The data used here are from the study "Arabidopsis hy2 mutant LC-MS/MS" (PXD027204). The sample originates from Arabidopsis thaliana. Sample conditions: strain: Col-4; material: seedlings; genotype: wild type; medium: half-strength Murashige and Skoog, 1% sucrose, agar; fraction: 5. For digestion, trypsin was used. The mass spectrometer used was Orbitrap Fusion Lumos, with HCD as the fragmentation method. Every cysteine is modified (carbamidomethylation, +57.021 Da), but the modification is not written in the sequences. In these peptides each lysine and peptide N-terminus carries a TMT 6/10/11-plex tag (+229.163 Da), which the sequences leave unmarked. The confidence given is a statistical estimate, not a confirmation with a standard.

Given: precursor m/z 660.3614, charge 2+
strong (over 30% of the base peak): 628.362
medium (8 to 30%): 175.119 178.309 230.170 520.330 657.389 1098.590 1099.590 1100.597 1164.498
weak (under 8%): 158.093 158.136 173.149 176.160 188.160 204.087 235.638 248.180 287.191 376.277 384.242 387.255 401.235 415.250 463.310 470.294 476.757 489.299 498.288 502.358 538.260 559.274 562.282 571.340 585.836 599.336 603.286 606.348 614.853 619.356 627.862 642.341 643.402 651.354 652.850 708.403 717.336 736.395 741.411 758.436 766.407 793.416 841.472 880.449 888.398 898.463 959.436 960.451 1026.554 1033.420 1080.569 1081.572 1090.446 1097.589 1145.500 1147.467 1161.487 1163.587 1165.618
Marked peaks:
376.277 y1 +K
463.310 y2 +S
520.330 y3 +G
657.389 y4 +H
758.436 y5 +T
287.191 b1 +G
415.250 b2 +Q
562.282 b3 +M[Oxidation]
741.411 y5-NH3
841.472 y6-CH4SO
498.288 b3-CH4SO
599.336 b4-CH4SO
736.395 b5-CH4SO
793.416 b6-CH4SO
880.449 b7-CH4SO
387.255 a2
628.362 parent-CH4SO++
651.354 parent-H2O++
230.170 cleaved tag
Peptide call: GQM[Oxidation]THGSK (strong)
Molecular formula: C49[13C]8H96N14[15N]2O17S | Mass error: +1.0 ppm | Explained intensity: 52% | Bonds covered: 7 of 7 | Precursor neutral mass: 1318.708 Da | Order not fixed by the main ion series: none